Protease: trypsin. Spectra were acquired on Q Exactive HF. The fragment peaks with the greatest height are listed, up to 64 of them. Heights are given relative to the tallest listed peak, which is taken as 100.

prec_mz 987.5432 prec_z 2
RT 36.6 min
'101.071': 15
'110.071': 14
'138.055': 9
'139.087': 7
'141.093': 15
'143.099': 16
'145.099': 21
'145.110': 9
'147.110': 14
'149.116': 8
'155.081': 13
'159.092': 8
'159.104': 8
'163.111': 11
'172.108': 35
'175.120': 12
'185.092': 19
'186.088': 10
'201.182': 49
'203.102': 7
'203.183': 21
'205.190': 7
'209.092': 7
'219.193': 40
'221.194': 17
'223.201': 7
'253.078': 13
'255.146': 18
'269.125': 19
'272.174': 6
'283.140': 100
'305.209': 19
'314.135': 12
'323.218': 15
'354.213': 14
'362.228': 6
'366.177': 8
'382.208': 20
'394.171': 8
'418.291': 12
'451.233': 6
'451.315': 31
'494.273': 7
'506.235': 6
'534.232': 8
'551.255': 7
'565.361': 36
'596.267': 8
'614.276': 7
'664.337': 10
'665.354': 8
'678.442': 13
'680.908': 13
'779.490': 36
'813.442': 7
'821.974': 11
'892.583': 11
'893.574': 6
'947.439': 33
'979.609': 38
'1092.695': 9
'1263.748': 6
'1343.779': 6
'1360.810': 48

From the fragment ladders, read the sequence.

From precursor m/z 987.5432 and charge 2+, the neutral mass comes to 1973.072 Da.

The y series is read from the C-terminus and starts from water plus a proton (19.018):
y1 451.315: +432.297 = K(+304.21)
y2 565.361: +114.046 = N
y3 678.442: +113.081 = L/I
y4 779.490: +101.048 = T
y5 892.583: +113.093 = L/I
y6 979.609: +87.026 = S
y7 1092.695: +113.086 = L/I
y9 1263.748: +171.053 = possibly G + N (order not shown)
y10 1360.810: +97.062 = P
Subtracting the last y ion from MH+: 613.27 = an unresolved gap

b ions, from the N-terminus, starting at a proton (1.007):
b2 203.102: +202.095 = possibly A + M, or T + T (order not shown)
b? 614.276: +411.174 = an unresolved gap

So far the sequence reads (202.095 Da)(411.174 Da)P(171.053 Da)LSLTLNK(itraq8), with masses in place of the unread parts. Each L may be isoleucine.

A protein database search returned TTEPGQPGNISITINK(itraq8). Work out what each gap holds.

Gap 202.095 -> TT (202.095)
Gap 411.174 -> EPGQ (411.175)
Gap 171.053 -> GN (171.064)
Total: 1973.074 Da calculated, 1973.072 Da from the precursor.

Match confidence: 99%
Peak identities: 451.315 [y1], 565.361 [y2], 678.442 [y3], 779.490 [y4], 892.583 [y5], 979.609 [y6], 1092.695 [y7], 1263.748 [y9], 1360.810 [y10], 680.908 [y10^2], 821.974 [y13^2], 203.102 [b2], 614.276 [b6], 1343.779 [y10-NH3], 185.092 [b2-H2O], 314.135 [b3-H2O], 596.267 [b6-H2O], 269.125 [PGN internal], 283.140 [PGQ internal], 382.208 [PGNI internal], 551.255 [PGQPGN internal], 101.071 [Imm-Q]